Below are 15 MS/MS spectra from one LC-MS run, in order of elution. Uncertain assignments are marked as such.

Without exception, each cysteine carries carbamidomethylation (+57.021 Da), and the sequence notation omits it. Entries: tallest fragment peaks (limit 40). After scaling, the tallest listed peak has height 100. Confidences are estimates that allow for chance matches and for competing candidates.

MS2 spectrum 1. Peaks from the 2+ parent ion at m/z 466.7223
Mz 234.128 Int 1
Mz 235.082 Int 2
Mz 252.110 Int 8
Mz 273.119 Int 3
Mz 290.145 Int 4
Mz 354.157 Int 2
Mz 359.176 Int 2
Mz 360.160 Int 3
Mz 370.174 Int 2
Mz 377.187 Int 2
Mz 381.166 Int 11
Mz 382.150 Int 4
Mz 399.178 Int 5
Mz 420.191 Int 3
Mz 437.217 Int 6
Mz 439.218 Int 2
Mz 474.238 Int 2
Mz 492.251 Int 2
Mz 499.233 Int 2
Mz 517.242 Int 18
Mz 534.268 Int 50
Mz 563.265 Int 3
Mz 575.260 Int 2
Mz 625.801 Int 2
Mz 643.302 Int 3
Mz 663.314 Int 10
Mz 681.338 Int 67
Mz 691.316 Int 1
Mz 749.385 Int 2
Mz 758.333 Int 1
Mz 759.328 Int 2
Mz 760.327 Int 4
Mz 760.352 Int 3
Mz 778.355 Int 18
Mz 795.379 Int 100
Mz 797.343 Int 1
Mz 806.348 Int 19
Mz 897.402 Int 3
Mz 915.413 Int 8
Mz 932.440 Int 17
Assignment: HNFPFDR
Probability correct: 99%
Fragment ions:
- y6, 795.38
- y5, 681.34
- y4, 534.27
- y4-NH3, 517.24
- y6-NH3, 778.36
- prec, 932.44
- b3-H2O, 381.17
- b2, 252.11
- y3, 437.22
- b3, 399.18
- b3-NH3, 382.15
- y2, 290.15
- y3-NH3, 420.19
- y2-NH3, 273.12
- b5, 643.30
- b2-NH3, 235.08
- b6, 758.33

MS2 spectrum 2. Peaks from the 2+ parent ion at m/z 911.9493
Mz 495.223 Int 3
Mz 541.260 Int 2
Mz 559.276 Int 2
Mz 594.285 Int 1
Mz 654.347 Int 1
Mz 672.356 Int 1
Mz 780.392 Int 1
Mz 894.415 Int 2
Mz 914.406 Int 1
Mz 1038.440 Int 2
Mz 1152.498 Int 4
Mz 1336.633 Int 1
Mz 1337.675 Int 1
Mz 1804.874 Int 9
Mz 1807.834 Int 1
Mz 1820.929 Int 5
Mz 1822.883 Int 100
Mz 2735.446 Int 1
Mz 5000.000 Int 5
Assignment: ENIESINKDSVVCSTK
Probability correct: 90%
Fragment ions:
- prec, 1822.88
- y4, 495.22
- y5, 594.29
- y7, 780.39
- y12, 1337.68

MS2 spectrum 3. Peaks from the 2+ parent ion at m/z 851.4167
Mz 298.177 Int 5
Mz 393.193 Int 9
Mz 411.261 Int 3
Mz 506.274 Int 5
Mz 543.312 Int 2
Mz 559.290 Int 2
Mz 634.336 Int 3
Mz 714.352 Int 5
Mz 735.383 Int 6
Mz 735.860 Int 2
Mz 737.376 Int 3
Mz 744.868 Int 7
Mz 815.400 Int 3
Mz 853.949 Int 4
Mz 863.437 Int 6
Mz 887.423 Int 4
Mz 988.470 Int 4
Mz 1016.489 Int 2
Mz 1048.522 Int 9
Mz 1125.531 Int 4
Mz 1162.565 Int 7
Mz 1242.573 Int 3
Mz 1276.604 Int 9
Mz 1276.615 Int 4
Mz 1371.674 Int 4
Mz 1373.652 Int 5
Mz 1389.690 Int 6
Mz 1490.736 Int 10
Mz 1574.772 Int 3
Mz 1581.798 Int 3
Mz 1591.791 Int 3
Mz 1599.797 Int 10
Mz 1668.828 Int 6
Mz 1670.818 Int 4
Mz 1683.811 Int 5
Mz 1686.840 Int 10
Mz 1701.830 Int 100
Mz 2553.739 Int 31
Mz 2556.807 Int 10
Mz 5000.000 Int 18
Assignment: TNITFHTSNPEIDGR
Probability correct: 90%
Fragment ions:
- prec, 1701.83
- y12, 1373.65
- b6, 714.35
- y10, 1125.53
- y8, 887.42
- y9, 988.47
- b11, 1242.57
- b7, 815.40
- b5-H2O, 559.29
- b9, 1016.49
- b13^2, 735.86

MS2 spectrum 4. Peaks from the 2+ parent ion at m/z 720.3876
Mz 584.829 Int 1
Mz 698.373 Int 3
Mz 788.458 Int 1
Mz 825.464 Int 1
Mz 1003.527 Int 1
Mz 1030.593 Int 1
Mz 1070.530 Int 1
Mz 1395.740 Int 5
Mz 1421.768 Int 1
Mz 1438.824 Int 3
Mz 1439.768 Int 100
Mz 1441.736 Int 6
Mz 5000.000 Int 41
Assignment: TIRDEQFIVYR
Probability correct: 60%
Fragment ions:
- prec, 1439.77
- y6, 825.46
- b8, 1003.53

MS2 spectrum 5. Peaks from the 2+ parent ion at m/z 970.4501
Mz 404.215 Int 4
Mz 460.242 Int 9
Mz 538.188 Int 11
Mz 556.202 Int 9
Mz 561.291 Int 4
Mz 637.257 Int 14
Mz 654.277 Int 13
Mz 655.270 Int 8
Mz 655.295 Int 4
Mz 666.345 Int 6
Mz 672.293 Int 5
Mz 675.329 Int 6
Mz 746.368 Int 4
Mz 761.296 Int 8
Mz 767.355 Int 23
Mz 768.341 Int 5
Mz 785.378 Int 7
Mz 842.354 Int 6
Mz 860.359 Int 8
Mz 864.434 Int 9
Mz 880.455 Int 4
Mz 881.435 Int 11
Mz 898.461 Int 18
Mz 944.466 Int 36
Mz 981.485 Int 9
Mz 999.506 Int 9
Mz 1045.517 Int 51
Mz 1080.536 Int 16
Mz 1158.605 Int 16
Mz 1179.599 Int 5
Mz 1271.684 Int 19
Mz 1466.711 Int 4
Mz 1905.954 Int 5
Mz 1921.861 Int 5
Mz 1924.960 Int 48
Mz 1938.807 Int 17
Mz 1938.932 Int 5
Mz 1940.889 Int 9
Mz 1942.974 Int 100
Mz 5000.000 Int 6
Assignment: DDATADTAVSQAQYVQEK
Probability correct: 90%
Fragment ions:
- y9, 1080.54
- b9, 860.36
- b8, 761.30
- y5, 666.35
- b9-H2O, 842.35
- y10, 1179.60
- y3, 404.22
- y13, 1466.71

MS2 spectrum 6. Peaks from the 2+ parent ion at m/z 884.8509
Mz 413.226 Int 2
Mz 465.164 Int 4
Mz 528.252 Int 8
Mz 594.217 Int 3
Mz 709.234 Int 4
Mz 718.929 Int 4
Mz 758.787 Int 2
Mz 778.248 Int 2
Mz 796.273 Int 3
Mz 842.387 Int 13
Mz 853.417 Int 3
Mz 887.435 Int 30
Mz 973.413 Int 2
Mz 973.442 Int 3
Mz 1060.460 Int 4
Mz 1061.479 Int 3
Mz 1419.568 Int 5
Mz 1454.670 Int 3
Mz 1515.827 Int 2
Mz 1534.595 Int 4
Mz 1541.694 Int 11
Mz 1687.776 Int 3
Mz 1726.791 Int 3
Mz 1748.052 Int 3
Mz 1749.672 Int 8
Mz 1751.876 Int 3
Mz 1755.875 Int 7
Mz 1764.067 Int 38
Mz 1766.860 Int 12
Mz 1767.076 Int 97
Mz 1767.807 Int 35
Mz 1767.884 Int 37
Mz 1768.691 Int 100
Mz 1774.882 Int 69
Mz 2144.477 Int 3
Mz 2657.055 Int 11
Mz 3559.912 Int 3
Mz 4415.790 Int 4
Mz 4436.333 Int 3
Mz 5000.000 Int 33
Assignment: SFDDEDSMAGWDHTR
Probability correct: 90%
Fragment ions:
- prec, 1768.69
- y7, 842.39
- y4, 528.25
- y12, 1419.57
- b6, 709.23
- y13, 1534.60
- b4, 465.16
- y9, 1060.46
- b7, 796.27
- y8, 973.44
- b7-H2O, 778.25
- y13-H2O^2, 758.79
- y3, 413.23

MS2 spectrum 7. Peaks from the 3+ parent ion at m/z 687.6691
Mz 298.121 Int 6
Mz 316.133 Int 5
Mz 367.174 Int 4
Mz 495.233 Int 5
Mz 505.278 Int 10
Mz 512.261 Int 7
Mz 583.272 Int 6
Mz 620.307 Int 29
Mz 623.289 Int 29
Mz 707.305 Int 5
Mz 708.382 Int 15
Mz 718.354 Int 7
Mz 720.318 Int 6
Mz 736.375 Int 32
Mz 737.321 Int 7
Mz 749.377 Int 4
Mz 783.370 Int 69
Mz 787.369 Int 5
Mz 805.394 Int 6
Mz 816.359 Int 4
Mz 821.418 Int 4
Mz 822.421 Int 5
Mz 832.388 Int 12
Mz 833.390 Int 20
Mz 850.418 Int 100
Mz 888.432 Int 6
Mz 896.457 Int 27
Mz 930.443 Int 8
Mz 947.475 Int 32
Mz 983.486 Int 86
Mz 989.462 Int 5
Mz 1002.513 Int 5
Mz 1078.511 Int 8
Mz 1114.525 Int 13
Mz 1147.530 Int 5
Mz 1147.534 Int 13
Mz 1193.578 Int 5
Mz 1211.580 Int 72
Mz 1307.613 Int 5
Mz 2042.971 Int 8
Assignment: TQHQQINPMSIYDMQVK
Probability correct: 50%
Lower-ranked matches: TQHQQINPMSLYDMQVK - 50%
These differ only by I and L, which have the same mass.
Fragment ions for the first candidate:
- b7, 850.42
- y8, 983.49
- y10, 1211.58
- y6, 783.37
- b8, 947.48
- b6, 736.38
- b5, 623.29
- y5, 620.31
- y7, 896.46
- b7-NH3, 833.39
- a6, 708.38
- y9, 1114.53
- y4, 505.28
- b9, 1078.51
- b8-NH3, 930.44
- b6-H2O, 718.35
- internal-PMS-H2O, 298.12
- b10^2, 583.27
- b10-H2O, 1147.53
- internal-PMSIYD, 707.31
- b4, 495.23
- a7, 822.42
- y11-H2O, 1307.61
- y10-H2O, 1193.58
- internal-PMS, 316.13
- b3, 367.17

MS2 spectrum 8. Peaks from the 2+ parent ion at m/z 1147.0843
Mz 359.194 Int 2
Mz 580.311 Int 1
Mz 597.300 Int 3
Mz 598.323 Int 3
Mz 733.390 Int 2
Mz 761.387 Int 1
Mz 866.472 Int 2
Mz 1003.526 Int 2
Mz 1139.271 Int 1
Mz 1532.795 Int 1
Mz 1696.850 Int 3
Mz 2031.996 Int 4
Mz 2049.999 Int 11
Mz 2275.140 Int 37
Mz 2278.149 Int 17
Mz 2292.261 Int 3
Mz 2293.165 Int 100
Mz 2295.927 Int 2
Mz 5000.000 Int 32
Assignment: QGIAIDYPSLTMHGIVTHDPK
Probability correct: 90%
Fragment ions:
- prec, 2293.17
- b19, 2050.00
- b19-H2O, 2032.00
- b6, 598.32
- b16, 1696.85
- y5, 597.30
- a7, 733.39
- y8, 866.47
- y3, 359.19
- y9, 1003.53
- b7, 761.39
- b6-H2O, 580.31
- y14, 1532.80

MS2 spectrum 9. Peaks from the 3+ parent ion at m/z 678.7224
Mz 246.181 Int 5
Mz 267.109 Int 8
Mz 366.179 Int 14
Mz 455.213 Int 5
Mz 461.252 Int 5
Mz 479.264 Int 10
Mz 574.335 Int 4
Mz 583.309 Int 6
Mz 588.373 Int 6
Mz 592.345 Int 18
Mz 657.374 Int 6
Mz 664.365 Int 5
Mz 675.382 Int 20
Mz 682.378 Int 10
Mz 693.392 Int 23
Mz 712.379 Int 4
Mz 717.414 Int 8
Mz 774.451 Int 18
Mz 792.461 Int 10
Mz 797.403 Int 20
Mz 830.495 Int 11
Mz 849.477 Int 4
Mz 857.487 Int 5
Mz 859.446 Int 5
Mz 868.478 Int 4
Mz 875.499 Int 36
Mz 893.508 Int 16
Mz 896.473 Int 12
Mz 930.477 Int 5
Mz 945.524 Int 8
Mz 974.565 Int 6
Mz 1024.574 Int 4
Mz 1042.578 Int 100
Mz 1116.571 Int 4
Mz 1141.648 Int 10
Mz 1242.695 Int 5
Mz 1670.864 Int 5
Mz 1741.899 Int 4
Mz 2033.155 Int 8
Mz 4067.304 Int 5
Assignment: EHVLLTVTVPDLEKVDVK
Probability correct: 99%
Fragment ions:
- y9, 1042.58
- b8-H2O, 875.50
- b6, 693.39
- b6-H2O, 675.38
- b5, 592.35
- b7-H2O, 774.45
- b8, 893.51
- b3, 366.18
- y7, 830.50
- b4, 479.26
- b7, 792.46
- internal-PDLEKV, 682.38
- y10, 1141.65
- y6, 717.41
- b2, 267.11
- y8, 945.52
- internal-PDLEK, 583.31
- b9-H2O, 974.57
- y5, 588.37
- y2, 246.18
- y11, 1242.70
- internal-PDLE, 455.21
- b4-H2O, 461.25
- y9-H2O, 1024.57
- b5-H2O, 574.34

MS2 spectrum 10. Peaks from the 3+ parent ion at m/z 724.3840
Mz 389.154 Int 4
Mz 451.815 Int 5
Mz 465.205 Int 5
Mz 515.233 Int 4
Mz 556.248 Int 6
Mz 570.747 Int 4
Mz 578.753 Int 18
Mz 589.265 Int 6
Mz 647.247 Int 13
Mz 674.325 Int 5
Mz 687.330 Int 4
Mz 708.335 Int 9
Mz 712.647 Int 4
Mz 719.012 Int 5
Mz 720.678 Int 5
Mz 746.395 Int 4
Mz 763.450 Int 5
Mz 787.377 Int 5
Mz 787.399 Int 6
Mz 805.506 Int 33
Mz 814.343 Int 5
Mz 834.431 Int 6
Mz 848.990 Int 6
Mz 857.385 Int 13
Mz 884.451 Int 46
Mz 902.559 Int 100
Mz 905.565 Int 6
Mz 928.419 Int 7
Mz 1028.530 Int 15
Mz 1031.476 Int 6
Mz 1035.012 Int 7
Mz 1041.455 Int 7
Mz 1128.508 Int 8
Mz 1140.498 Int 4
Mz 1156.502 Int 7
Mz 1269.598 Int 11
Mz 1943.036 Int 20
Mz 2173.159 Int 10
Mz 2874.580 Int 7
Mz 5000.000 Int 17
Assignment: LDCSGNPLANNLPPGIIHLR
Probability correct: 90%
Fragment ions:
- y8, 902.56
- y7, 805.51
- y18, 1943.04
- b8, 857.39
- b6, 647.25
- b12, 1269.60
- a11, 1128.51
- b11, 1156.50
- b9, 928.42
- b3, 389.15

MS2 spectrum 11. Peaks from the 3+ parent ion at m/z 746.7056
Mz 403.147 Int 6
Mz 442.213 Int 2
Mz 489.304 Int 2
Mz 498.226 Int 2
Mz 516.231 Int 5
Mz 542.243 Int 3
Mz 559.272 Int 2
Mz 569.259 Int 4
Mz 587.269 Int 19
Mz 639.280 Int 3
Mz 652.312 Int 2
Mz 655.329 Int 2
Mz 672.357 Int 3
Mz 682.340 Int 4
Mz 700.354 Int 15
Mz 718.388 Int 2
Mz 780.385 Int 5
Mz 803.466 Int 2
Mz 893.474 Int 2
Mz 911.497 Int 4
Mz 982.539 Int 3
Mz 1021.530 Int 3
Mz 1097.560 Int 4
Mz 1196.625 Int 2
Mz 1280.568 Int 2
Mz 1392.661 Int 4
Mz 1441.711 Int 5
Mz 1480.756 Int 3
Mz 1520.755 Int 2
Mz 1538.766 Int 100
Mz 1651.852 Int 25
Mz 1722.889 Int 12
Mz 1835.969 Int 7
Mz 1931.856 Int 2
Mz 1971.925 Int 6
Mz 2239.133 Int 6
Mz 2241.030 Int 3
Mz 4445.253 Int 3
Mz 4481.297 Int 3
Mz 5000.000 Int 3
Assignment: DTGELALPGGMVDAGEHVSAAIK
Probability correct: 90%
Fragment ions:
- y16, 1538.77
- y17, 1651.85
- b6, 587.27
- b7, 700.35
- y18, 1722.89
- y19, 1835.97
- b4, 403.15
- b5, 516.23
- y15, 1441.71
- y11, 1097.56
- b6-H2O, 569.26
- y9, 911.50
- b7-H2O, 682.34
- a7, 672.36
- y10, 982.54
- y5, 489.30
- y12, 1196.63
- y16-H2O, 1520.76
- a6, 559.27
- internal-PGGMV, 442.21
- y13-H2O^2, 655.33

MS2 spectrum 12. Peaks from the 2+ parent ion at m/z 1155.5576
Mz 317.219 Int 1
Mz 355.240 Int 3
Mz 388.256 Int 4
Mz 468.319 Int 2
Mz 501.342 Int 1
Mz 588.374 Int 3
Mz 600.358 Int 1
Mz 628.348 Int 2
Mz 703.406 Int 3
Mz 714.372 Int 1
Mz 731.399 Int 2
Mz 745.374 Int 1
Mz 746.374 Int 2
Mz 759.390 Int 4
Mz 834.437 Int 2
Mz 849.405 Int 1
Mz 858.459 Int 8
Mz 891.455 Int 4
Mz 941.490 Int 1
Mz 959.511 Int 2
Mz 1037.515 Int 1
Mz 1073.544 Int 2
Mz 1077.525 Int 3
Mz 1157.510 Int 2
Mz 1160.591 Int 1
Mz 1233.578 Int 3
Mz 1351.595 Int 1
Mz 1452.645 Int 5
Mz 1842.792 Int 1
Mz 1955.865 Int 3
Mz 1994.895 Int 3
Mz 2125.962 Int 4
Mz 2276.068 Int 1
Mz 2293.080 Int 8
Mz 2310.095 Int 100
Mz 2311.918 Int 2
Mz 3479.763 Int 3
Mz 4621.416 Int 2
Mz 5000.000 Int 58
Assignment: ALGILCMVTNCGEGMDSLAIGK
Probability correct: 99%
Fragment ions:
- prec, 2310.10
- b8, 858.46
- y14, 1452.65
- y20, 2125.96
- b7, 759.39
- y4, 388.26
- y9, 891.46
- b4, 355.24
- y11, 1077.53
- y6, 588.37
- y7, 703.41
- y18, 1955.87
- b11, 1233.58
- b9, 959.51
- b5, 468.32
- b10, 1073.54
- y8, 834.44
- a7, 731.40
- b6, 628.35
- y5, 501.34
- y17, 1842.79
- a6, 600.36
- y3, 317.22
- b9-H2O, 941.49
- y13, 1351.60

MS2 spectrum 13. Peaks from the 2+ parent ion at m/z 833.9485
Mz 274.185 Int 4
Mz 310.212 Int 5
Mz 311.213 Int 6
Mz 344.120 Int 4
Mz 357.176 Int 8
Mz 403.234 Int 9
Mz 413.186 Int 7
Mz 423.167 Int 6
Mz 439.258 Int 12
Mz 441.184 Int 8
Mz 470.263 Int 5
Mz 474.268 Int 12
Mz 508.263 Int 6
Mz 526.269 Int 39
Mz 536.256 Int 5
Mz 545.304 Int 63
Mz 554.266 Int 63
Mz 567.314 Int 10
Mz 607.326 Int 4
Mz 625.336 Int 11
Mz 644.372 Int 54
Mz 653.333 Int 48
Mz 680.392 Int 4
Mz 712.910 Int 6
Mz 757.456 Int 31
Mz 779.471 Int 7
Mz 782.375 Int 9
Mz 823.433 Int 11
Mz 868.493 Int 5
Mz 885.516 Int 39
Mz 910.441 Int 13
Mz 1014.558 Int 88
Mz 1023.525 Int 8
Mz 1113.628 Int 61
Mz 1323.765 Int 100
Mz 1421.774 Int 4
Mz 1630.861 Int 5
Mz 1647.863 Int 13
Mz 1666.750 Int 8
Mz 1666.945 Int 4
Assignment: (pyro)-QMTPIVEQLVAAEVR
Probability correct: 99%
Fragment ions:
- y12, 1323.77
- y9, 1014.56
- b5, 554.27
- y5, 545.30
- y10, 1113.63
- y6, 644.37
- b6, 653.33
- a5, 526.27
- y8, 885.52
- y7, 757.46
- b8, 910.44
- y4, 474.27
- internal-PIVE, 439.26
- a6, 625.34
- internal-PIVEQ, 567.31
- b7, 782.38
- y3, 403.23
- b9, 1023.53
- internal-VEQ, 357.18
- b4, 441.18
- a4, 413.19
- b4-H2O, 423.17
- y13^2, 712.91
- internal-IVEQ, 470.26
- internal-PIV, 310.21
- y8-NH3, 868.49
- b5-H2O, 536.26
- y2, 274.19

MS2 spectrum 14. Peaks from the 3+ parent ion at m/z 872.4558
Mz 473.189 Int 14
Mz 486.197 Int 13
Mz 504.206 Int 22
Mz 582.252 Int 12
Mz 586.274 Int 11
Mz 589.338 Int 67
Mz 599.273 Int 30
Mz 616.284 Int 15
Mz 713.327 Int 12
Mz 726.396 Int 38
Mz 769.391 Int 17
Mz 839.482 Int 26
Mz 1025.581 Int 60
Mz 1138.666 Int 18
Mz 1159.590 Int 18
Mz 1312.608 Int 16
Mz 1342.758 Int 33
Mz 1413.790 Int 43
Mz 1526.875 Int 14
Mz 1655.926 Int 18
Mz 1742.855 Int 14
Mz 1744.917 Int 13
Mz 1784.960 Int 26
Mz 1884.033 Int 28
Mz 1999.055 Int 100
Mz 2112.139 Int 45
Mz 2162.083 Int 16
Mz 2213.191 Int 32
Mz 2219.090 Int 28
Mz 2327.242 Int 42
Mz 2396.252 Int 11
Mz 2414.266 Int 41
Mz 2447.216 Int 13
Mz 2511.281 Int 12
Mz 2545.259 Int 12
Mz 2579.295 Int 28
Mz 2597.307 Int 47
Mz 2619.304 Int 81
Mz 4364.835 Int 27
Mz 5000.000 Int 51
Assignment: NSSNTIDVDELAGFLSVLHPIMSR
Probability correct: 90%
Fragment ions:
- y18, 1999.06
- y19, 2112.14
- y21, 2327.24
- y22, 2414.27
- y20, 2213.19
- y17, 1884.03
- y16, 1784.96
- b5, 504.21
- b5-H2O, 486.20
- y22-H2O, 2396.25

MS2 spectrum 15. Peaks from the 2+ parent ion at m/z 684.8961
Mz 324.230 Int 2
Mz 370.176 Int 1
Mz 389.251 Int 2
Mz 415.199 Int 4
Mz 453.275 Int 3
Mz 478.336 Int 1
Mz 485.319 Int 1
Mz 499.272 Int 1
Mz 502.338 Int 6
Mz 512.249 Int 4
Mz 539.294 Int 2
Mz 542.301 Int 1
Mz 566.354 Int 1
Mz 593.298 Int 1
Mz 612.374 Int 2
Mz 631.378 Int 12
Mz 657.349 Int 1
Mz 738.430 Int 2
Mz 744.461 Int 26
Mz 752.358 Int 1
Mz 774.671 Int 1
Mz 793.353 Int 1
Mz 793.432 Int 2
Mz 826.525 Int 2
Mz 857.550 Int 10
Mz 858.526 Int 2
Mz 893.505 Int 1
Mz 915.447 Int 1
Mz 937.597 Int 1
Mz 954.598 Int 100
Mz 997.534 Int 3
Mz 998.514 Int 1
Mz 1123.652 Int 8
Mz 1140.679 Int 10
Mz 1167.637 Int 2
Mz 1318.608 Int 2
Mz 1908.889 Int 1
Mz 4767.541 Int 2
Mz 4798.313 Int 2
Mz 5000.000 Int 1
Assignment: DLWPIIELITR
Probability correct: 99%
Fragment ions:
- y8, 954.60
- y6, 744.46
- y5, 631.38
- y7, 857.55
- y9, 1140.68
- y9-NH3, 1123.65
- y4, 502.34
- b3, 415.20
- b4, 512.25
- internal-PIIE, 453.28
- internal-PII, 324.23
- y3, 389.25
- internal-PIIEL, 566.35

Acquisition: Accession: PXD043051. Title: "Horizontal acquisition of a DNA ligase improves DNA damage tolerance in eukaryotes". Origin (species): Adineta vaga. Recorded for this sample: material: whole animal soluble protein extract. The sample was digested using trypsin. Acquisition instrument: timsTOF Pro.